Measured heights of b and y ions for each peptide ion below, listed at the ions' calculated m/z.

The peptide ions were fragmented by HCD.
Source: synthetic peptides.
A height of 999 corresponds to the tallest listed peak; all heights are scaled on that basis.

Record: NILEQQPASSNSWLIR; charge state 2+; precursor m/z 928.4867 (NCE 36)
175.119 120 y1
228.134 360 b2
288.203 40 y2
341.218 210 b3
401.287 60 y3
470.261 60 b4
565.801 20 y10²⁺
587.366 40 y4
598.320 20 b5
674.398 70 y5
726.378 20 b6
788.441 50 y6
875.473 70 y7
962.505 100 y8
1033.542 60 y9
1130.595 999 y10
1258.654 140 y11
1386.712 80 y12
1515.755 50 y13
1628.839 20 y14

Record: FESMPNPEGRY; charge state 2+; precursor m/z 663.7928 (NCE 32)
182.081 20 y1
277.118 280 b2
364.150 360 b3
395.204 70 y3
416.701 80 y7²⁺
482.221 20 y8²⁺
524.246 20 y4
621.299 250 y5
735.342 70 y6
832.395 999 y7
963.435 70 y8
1050.467 310 y9
1179.510 30 y10

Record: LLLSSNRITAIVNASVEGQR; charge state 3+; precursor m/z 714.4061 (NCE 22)
175.119 50 y1
227.175 330 b2
303.178 30 y2
340.259 70 b3
360.199 210 y3
373.693 20 y7²⁺
392.737 20 b7²⁺
427.292 20 b4
430.715 100 y8²⁺
449.279 30 b8²⁺
480.249 140 y9²⁺
489.242 350 y4
499.803 50 b9²⁺
514.324 10 b5
535.322 609 b10²⁺
536.791 40 y10²⁺
572.309 20 y11²⁺
588.310 260 y5
591.864 649 b11²⁺
641.398 430 b12²⁺
675.342 789 y6
698.420 240 b13²⁺
733.938 639 b14²⁺
746.379 410 y7
757.426 20 y14²⁺
777.454 70 b15²⁺
784.468 20 b7
814.447 50 y15²⁺
826.988 20 b16²⁺
857.963 100 y16²⁺
860.422 999 y8
891.510 50 b17²⁺
897.552 60 b8
901.479 430 y17²⁺
958.021 779 y18²⁺
959.490 350 y9
998.599 80 b9
1014.563 50 y19²⁺
1069.636 360 b10
1072.575 70 y10
1143.612 60 y11
1182.720 370 b11
1244.659 20 y12
1281.789 150 b12
1395.832 20 b13

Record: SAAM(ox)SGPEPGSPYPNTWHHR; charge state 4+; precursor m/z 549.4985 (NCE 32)
159.076 150 b2
175.119 200 y1
225.122 20 y3²⁺
230.114 120 b3
312.178 180 y2
368.686 30 y5²⁺
377.149 90 b4
403.197 60 y9³⁺
425.707 40 y6²⁺
432.207 30 y10³⁺
449.237 180 y3
464.181 60 b5
474.233 999 y7²⁺
483.565 280 y12³⁺
521.202 210 b6
555.765 190 y8²⁺
604.291 460 y9²⁺
618.255 40 b7
635.316 130 y4
647.807 150 y10²⁺
676.318 200 y11²⁺
724.845 480 y12²⁺
736.364 260 y5
747.298 120 b8
789.366 30 y13²⁺
850.407 100 y6
901.372 20 b10
947.459 699 y7
1110.523 50 y8
1207.576 70 y9

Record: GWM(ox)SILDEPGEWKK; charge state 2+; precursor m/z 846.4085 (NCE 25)
147.113 148 y1
244.108 148 b2
275.208 99 y2
391.143 284 b3
461.287 210 y3
478.175 222 b4
591.260 185 b5
704.344 111 b6
724.858 456 y12²⁺
744.404 679 y6
817.898 37 y13²⁺
819.371 136 b7
873.446 370 y7
948.413 136 b8
988.473 604 y8
1101.557 999 y9
1214.642 111 y10
1301.674 333 y11

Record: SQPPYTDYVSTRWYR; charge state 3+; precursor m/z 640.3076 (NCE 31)
175.119 40 y1
216.098 280 b2
565.791 140 y8²⁺
623.304 30 y9²⁺
673.828 100 y10²⁺
755.360 130 y11²⁺
803.886 539 y12²⁺
852.412 999 y13²⁺
1130.574 20 y8

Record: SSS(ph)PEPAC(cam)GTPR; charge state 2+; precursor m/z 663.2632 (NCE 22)
175.071 110 b2
175.119 50 y1
272.172 210 y2
342.070 250 b3
373.219 50 y3
379.684 110 y7²⁺
430.241 160 y4
492.732 490 y9²⁺
568.165 490 b5
576.231 390 y10²⁺
590.271 160 y5
661.309 40 y6
736.255 30 b7
758.361 999 y7
887.404 40 y8
896.286 60 b8
953.307 20 b9
984.457 460 y9
1054.355 60 b10
1151.455 30 y10